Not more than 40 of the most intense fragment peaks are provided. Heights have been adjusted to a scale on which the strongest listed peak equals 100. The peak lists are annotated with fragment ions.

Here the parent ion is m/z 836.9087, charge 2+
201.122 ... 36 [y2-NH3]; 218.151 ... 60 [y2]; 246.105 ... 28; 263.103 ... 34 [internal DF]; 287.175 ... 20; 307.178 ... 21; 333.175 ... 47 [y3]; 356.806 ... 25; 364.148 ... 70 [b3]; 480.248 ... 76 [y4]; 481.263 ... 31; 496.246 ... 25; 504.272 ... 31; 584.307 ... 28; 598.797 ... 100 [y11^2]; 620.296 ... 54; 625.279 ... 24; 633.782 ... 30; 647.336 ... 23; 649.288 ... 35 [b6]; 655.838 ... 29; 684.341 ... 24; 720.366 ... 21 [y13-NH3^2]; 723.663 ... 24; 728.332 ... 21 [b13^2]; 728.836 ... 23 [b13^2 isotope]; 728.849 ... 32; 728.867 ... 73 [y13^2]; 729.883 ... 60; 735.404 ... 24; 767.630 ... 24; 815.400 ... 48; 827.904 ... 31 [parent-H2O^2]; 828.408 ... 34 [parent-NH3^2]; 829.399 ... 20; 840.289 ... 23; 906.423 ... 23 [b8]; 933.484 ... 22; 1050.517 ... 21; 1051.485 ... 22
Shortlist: {"TDFIGDTRSSIFDAK": "high"}
Modified residues: none; Molecular formula: C73H113N19O26; Calculated monoisotopic mass: 1671.8104 Da; Error: -4.5 ppm; Explained intensity: 49%; Bond coverage: 8 of 14; Order not shown by the fragments: T1-D2, G5-D6, T7-R8, S9-I11, A14-K15

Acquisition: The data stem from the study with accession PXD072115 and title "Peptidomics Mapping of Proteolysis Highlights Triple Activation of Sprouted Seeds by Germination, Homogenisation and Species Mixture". Recorded on timsTOF Pro.